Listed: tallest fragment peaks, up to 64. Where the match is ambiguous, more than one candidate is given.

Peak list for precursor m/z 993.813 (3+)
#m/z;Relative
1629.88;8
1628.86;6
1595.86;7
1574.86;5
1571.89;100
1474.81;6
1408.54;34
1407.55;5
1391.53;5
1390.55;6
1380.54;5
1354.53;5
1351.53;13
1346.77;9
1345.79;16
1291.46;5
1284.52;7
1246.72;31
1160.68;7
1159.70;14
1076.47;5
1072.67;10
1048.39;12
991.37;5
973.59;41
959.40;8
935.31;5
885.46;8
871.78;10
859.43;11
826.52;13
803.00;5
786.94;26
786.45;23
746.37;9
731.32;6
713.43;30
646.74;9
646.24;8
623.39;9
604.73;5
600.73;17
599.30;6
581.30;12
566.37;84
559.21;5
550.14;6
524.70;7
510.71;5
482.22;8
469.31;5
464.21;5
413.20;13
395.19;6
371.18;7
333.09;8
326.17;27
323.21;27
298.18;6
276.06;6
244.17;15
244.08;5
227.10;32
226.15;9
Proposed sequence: D[Carbamidomethyl]C[Carbamidomethyl]GC[Carbamidomethyl]KPC[Carbamidomethyl]IC[Carbamidomethyl]TVPEVSSVFIFPPKPK [possible, 45%]; [Carbamidomethyl]-DC[Carbamidomethyl]GC[Carbamidomethyl]KPC[Carbamidomethyl]IC[Carbamidomethyl]TVPEVSSVFIFPPKPK [unlikely, 20%]; DC[Carbamidomethyl]GC[Carbamidomethyl]K[Carbamidomethyl]PC[Carbamidomethyl]IC[Carbamidomethyl]TVPEVSSVFIFPPKPK [unlikely, 10%]; another sequence or form [unlikely, 25%]
Measured neutral mass: 2978.417 Da
Assignments (best match): y2-H2O+ at 226.15, int(PE) at 227.10, y2+ at 244.17, int(TVP) at 298.18, int(PPK) at 323.21, int(VPE) at 326.17, b2+ at 333.09, int(PC[Carbamidomethyl]I) at 371.18, int(PEVS) at 413.20, y4+ at 469.31, b8++ at 524.70, b4+ at 550.14, y5+ at 566.37, int(PEVSSV) at 599.30, b9++ at 604.73, b10-H2O++ at 646.24, b10-NH3++ at 646.74, y6+ at 713.43, int(PC[Carbamidomethyl]IC[Carbamidomethyl]TV) at 731.32, y14++ at 786.45, y14++ isotope at 786.94, y7+ at 826.52, b7+ at 935.31, y8+ at 973.59, b8+ at 1048.39, y9+ at 1072.67, y10+ at 1159.70, y11+ at 1246.72, b10-H2O+ at 1291.46, y12+ at 1345.79, b11-H2O+ at 1390.55, b11-NH3+ at 1391.53, b11+ at 1408.54, y13+ at 1474.81, y14+ at 1571.89

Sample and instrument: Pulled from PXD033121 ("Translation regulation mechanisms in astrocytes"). Source organism: Mus musculus. Cleavage enzyme: trypsin. MS2 spectra: HCD, acquired on Q Exactive HF.